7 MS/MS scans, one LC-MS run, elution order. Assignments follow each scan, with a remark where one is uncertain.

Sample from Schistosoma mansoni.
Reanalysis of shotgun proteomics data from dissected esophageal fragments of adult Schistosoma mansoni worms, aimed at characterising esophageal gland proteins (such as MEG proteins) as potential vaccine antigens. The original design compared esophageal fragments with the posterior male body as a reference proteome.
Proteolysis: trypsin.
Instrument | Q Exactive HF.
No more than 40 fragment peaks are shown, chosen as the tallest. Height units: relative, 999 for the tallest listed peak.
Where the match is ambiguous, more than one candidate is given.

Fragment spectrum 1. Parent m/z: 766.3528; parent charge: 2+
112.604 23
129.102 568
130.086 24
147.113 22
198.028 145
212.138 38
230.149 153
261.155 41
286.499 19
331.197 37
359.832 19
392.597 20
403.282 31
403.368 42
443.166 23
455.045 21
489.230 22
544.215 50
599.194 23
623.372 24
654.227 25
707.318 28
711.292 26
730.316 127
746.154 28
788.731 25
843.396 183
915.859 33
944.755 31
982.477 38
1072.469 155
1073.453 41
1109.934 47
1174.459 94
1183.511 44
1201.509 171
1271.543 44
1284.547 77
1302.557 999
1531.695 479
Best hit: not identified

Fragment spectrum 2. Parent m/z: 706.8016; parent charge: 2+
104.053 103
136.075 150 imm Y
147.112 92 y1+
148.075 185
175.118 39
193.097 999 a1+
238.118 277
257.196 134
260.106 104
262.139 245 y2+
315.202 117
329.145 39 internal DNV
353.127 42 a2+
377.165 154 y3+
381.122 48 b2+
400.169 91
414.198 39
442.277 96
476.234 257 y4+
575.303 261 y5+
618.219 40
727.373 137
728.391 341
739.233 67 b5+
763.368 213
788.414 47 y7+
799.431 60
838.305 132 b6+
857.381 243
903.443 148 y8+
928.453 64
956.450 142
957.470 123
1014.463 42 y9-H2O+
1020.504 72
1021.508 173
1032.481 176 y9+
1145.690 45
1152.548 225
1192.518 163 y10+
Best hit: (+57.02)-YC(+57.02)EDNVVVDDK, fairly high, 85%; another sequence or form, very low, 15%
Formula: C58H89N15O24S
Protein match: Family C56 non-peptidase homologue (C56 family) (G4VDR4)

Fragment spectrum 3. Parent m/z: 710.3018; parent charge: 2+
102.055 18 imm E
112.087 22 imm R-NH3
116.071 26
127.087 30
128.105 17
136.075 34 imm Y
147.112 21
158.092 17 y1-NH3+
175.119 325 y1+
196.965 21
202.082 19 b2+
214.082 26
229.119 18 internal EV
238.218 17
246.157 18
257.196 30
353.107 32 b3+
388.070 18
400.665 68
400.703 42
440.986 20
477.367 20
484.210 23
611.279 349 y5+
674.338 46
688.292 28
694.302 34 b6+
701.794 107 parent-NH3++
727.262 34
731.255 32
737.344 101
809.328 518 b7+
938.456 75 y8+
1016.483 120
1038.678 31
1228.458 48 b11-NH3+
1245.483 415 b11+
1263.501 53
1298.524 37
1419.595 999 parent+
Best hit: NSEEVIDYTGDR and a sodium ion in place of a proton (+21.982 Da), position not fixed by the fragments, fairly high, 90%

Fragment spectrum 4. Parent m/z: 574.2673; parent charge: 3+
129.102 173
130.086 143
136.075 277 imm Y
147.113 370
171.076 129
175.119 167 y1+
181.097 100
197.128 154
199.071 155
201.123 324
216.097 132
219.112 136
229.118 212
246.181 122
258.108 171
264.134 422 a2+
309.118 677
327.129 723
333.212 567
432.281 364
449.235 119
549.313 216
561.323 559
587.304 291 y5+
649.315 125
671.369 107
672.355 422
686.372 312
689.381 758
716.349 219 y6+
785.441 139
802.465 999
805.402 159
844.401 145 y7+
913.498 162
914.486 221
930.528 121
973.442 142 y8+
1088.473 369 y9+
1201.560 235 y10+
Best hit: (+57.02)-AYEVLDEQEGHAFR, low, 55%; AYE(+57.02)VLDEQEGHAFR, very low, 5%; another sequence or form, low, 40%

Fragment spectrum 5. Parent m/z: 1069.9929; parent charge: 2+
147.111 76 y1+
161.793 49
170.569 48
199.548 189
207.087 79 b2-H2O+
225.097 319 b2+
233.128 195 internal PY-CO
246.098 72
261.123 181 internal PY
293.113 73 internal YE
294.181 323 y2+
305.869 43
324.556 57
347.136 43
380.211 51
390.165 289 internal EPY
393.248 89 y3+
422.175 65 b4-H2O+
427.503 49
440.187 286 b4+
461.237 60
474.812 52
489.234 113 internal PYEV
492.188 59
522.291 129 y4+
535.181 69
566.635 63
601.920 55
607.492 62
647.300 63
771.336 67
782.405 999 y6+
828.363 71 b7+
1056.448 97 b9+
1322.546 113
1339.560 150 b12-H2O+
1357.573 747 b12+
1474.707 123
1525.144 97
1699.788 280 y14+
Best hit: HSTNPQYNNATEPYEVFK, high, 99%
Formula: C95H135N25O32
Protein match: Cytochrome c oxidase subunit 5A, mitochondrial (A0A3Q0KPQ7)
Termini: one end was not made by the enzyme

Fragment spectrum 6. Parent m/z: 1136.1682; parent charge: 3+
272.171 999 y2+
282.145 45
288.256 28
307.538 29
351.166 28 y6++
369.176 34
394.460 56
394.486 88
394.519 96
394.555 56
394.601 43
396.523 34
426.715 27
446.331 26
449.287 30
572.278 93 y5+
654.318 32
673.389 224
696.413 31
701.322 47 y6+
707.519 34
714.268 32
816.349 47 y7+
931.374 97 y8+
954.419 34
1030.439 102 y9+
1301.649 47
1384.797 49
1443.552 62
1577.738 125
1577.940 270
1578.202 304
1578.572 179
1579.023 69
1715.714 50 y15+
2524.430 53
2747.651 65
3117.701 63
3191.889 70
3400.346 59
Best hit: TMNGVSTSDSLIVPTTSPDQTN(+0.98)EVDDEGQDPR, very low, 30%; TMN(+0.98)GVSTSDSLIVPTTSPDQTNEVDDEGQDPR, very low, 20%; TMNGVSTSDSLIVPTTSPDQ(+0.98)TNEVDDEGQDPR, very low, 10%; another sequence or form, low, 40%

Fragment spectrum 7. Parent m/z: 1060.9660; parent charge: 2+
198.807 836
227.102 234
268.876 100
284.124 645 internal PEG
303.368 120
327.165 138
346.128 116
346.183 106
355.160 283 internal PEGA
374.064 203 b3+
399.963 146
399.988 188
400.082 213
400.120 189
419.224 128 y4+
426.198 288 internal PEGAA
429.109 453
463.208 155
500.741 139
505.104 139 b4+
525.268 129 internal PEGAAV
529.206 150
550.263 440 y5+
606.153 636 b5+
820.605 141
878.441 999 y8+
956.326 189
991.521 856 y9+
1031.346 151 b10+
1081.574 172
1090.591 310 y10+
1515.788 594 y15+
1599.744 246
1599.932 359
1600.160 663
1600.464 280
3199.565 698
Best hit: C(+39.99)DDMTPEGAAVISLQMGTNK, low, 40%; another sequence or form, low, 60%